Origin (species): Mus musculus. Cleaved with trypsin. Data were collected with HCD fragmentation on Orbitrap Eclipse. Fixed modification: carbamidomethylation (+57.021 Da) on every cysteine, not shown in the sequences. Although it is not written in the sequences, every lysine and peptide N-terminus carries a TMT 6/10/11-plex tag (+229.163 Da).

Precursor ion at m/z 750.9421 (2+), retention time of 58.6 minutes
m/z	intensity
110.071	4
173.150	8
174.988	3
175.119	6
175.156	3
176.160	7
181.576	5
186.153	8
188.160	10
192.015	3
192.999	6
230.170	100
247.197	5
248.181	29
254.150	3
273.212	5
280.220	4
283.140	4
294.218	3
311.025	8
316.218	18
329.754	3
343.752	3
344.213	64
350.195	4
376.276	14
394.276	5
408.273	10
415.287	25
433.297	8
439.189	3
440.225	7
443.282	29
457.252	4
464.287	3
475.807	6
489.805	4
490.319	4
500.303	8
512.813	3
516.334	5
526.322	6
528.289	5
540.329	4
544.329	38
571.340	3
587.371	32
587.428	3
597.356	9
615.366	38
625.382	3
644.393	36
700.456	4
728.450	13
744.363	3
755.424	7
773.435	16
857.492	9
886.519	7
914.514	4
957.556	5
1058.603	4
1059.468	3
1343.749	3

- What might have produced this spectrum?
  NVTAIQ(+0.98)GPGGK
Match probability: 99%
Could also be: -

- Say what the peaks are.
  230.170 cleaved tag; 316.218 a1; 344.213 b1; 376.276 y1; 415.287 a2; 433.297 y2; 443.282 b2; 490.319 y3; 516.334 a3; 526.322 b3-H2O; 544.329 b3; 587.371 y4; 597.356 b4-H2O; 615.366 b4; 644.393 y5; 700.456 a5; 728.450 b5; 773.435 y6; 857.492 b6; 886.519 y7; 914.514 b7; 957.556 y8; 1058.603 y9

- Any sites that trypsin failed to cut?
  None present.

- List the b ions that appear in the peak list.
  b1, b2, b3, b4, b5, b6 and b7.

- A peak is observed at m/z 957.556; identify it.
  For m/z 957.556, the assignment is y8: the last 8 residues (AIQGPGGK), charge 1+.